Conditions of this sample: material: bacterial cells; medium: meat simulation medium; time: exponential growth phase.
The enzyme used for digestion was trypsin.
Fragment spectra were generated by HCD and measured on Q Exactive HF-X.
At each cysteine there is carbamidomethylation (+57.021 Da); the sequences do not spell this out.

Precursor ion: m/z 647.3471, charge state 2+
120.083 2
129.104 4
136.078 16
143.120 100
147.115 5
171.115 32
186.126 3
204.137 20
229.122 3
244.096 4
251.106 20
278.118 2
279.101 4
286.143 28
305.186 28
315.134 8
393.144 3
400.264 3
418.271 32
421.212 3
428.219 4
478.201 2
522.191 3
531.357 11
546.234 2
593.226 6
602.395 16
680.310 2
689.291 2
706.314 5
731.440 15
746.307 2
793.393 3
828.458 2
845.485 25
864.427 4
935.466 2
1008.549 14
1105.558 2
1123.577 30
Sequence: GIDYNEAILTGK
Chance of being right: 99%
Mods: none | Calculated mass: 1292.6612 Da | Share of listed intensity explained: 93% | Bond coverage: 10 of 11 | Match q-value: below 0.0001 | Neutral mass: 1292.680 Da
Assigned peaks: 147.115 is y(1) | 204.137 is y(2) | 305.186 is y(3) | 418.271 is y(4) | 531.357 is y(5) | 602.395 is y(6) | 731.440 is y(7) | 845.485 is y(8) | 1008.549 is y(9) | 1123.577 is y(10) | 171.115 is b(2) | 286.143 is b(3) | 129.104 is y(1)-H2O | 186.126 is y(2)-H2O | 400.264 is y(4)-H2O | 828.458 is y(8)-NH3 | 1105.558 is y(10)-H2O | 746.307 is b(7)-NH3 | 143.120 is a(2) | 229.122 is int ID | 244.096 is int NE | 251.106 is int DY-CO | 278.118 is int YN | 279.101 is int DY | 315.134 is int NEA | 393.144 is int DYN | 428.219 is int NEAI | 478.201 is int YNEA | 522.191 is int DYNE | 136.078 is immonium Y